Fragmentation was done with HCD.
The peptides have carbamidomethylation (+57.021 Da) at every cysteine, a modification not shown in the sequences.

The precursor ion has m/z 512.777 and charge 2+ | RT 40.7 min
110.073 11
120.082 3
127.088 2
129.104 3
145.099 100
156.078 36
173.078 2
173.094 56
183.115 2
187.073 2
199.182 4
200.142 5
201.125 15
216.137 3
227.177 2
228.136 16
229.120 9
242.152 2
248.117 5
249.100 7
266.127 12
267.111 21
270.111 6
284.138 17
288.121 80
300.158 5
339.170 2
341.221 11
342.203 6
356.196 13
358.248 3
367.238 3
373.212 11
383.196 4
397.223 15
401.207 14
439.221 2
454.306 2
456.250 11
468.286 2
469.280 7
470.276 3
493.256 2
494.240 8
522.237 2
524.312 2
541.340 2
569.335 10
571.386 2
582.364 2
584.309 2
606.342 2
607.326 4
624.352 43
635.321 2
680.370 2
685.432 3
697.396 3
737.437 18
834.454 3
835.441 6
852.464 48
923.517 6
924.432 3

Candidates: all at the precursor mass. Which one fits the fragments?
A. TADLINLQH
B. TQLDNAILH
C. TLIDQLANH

TADLINLQH (A). Matches among the b and y ions: 9 for A, 1 for B and 1 for C.

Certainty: near certain, 99%
Peaks accounted for:
110.073,immonium H
145.099,a2
156.078,y1
173.094,b2
187.073,internal AD
199.182,internal LI-CO
200.142,internal IN-CO
201.125,internal DL-CO
227.177,internal LI
228.136,internal IN
229.120,internal DL
242.152,internal LQ
266.127,y2-H2O
267.111,y2-NH3
270.111,b3-H2O
284.138,y2
288.121,b3
300.158,internal ADL
341.221,internal LIN
342.203,internal DLI
356.196,internal NLQ
373.212,a4
383.196,b4-H2O
397.223,y3
401.207,b4
454.306,internal LINL
456.250,internal DLIN
469.280,internal INLQ
493.256,y4-H2O
494.240,y4-NH3
607.326,y5-NH3
624.352,y5
737.437,y6
834.454,y7-H2O
835.441,y7-NH3
852.464,y7